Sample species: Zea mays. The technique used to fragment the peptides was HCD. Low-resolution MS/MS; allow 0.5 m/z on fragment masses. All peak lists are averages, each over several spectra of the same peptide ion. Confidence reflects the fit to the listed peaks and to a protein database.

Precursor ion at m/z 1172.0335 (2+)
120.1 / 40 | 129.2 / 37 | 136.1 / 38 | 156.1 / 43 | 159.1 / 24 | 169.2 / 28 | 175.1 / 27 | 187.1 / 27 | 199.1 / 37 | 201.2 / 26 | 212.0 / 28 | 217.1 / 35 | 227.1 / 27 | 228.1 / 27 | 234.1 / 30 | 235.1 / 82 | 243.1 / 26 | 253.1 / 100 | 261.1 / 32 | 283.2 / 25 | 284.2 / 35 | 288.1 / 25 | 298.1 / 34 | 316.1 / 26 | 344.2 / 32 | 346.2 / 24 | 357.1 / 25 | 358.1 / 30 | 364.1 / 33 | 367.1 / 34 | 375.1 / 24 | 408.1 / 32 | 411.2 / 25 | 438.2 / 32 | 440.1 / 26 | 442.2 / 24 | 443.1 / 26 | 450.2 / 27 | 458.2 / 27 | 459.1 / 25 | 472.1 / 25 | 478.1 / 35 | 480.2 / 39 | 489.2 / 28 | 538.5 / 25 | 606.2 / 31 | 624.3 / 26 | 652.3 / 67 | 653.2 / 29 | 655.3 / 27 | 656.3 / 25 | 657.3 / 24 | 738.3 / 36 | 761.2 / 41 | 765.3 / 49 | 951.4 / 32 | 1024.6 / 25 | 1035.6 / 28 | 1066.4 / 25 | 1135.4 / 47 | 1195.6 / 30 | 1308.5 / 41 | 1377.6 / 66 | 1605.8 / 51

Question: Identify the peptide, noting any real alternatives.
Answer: LFM[Oxidation]SENPAELEDWLGDLNPH (99%)

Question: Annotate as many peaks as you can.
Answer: y1 (156.1), y2 (253.1), y3 (367.1), y4 (480.2), y6 (652.3), y7 (765.3), y8 (951.4), y9 (1066.4), y10 (1195.6), y11 (1308.5), y11^2 (655.3), y14 (1605.8), b2 (261.1), b3 (408.1), b5 (624.3), b6 (738.3), b9 (1035.6), y2-H2O (235.1), b2-H2O (243.1), b5-H2O (606.2), F immonium (120.1), W immonium (159.1), y6 M+1 (653.2)

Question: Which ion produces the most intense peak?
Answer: m/z 253.1: y2, the last 2 residues (PH), charge 1+.

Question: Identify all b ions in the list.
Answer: b2, b3, b5, b6 and b9.